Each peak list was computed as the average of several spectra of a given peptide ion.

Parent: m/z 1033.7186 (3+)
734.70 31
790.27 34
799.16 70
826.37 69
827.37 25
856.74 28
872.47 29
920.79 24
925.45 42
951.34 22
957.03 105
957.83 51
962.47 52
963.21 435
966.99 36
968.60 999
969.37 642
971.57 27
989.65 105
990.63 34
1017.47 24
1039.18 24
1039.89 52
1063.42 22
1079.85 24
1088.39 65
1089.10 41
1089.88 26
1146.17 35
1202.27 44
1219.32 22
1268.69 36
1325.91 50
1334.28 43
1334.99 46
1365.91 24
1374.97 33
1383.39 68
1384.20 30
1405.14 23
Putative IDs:
1. (+28.03)-VHDDDEDVS(+79.97)SEDENETHNS(+79.97)NAVYYK	very low
2. (+28.03)-VHDDDEDVSS(+79.97)EDENETHNS(+79.97)NAVYYK	very low
3. (+28.03)-VHDDDEDVSSEDENET(+79.97)HNS(+79.97)NAVYYK	very low
Peak identities (best match): 963.21: b16²⁺; 1088.39: b18²⁺

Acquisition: Species of origin: Arabidopsis thaliana. Acquired with CID fragmentation. Low-resolution MS/MS; allow 0.5 m/z on fragment masses.